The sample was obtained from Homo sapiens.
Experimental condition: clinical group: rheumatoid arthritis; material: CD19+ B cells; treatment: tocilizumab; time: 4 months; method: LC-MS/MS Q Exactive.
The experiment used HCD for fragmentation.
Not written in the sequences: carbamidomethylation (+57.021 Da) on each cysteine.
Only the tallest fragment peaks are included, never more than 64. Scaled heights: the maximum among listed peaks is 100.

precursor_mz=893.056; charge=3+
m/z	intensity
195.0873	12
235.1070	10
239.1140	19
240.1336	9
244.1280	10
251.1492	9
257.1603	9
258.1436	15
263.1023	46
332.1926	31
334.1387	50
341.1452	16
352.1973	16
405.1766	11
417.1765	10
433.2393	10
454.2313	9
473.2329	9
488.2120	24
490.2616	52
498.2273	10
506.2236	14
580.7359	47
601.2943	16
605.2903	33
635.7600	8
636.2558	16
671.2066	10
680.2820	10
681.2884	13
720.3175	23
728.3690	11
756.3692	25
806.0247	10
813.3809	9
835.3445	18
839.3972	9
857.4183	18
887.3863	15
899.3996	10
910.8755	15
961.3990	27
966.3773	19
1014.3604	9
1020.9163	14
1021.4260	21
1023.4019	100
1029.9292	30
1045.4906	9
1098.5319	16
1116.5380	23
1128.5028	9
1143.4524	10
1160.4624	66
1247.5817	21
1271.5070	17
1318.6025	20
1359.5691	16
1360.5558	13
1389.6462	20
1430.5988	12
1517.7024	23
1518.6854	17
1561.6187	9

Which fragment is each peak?
332.1926: y(3) +GQK
433.2393: y(4) +T
490.2616: y(5) +G
605.2903: y(6) +D
720.3175: y(7) +D
835.3445: y(8) +D
966.3773: y(9) +M
1023.4019: y(10) +G
1160.4624: y(11) +H
580.7359: y(11) 2+
1359.5691: y(13) +AQ
680.2820: y(13) 2+
1430.5988: y(14) +A
1561.6187: y(15) +M
910.8755: y(18) 2+ +STA
961.3990: y(19) 2+ +T
1029.9292: y(20) 2+ +H
263.1023: b(2) +FD
334.1387: b(3) +A
405.1766: b(4) +A
506.2236: b(5) +T
756.3692: b(7) +LH
857.4183: b(8) +T
1045.4906: b(10) +ST
1116.5380: b(11) +A
1247.5817: b(12) +M
1318.6025: b(13) +A
1389.6462: b(14) +A
1517.7024: b(15) +Q
257.1603: y(2)-H2O
258.1436: y(2)-NH3
473.2329: y(5)-NH3
1143.4524: y(11)-NH3
1271.5070: y(12)-NH3
635.7600: y(12)-H2O 2+
636.2558: y(12)-NH3 2+
1020.9163: y(20)-H2O 2+
1021.4260: y(20)-NH3 2+
1128.5028: y(22)-NH3 2+
488.2120: b(5)-H2O
601.2943: b(6)-H2O
839.3972: b(8)-H2O
1098.5319: b(11)-H2O
235.1070: a(2)
728.3690: a(7)
887.3863: parent-NH3 3+
195.0873: internal HG
239.1140: internal HT
244.1280: internal AAT
251.1492: internal LH
352.1973: internal TLH

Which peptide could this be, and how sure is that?
1) FDAATLHTSTAMAAQHGMDDDGTGQK (almost certain, 99%)